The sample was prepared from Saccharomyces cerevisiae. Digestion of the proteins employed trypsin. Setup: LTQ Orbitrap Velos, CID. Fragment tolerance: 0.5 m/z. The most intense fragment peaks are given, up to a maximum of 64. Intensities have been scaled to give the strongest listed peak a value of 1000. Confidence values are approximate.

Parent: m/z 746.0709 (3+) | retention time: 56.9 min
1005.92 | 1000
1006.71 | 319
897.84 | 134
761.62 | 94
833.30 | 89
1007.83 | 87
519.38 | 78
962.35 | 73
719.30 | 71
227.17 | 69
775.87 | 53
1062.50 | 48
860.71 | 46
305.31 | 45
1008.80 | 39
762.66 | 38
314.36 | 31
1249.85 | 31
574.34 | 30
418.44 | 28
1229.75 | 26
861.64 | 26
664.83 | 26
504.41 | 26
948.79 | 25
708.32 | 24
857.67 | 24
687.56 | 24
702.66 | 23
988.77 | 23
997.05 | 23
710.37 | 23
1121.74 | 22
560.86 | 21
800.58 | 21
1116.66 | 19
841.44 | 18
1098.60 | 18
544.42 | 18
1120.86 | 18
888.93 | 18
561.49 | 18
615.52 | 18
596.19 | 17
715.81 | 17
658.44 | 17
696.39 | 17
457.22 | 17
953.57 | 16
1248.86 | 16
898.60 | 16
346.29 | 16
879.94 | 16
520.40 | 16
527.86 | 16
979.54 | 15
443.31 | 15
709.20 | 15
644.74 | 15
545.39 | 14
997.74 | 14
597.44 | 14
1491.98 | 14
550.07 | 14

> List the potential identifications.
LISETKKIFNNDAIMEIEK
Probability: 99%
Could also be: nothing close

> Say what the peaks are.
227.17	b2
314.36	b3
719.30	y12++
800.58	b7
833.30	y7
897.84	y15++
962.35	y16++
1005.92	y17++
1062.50	y9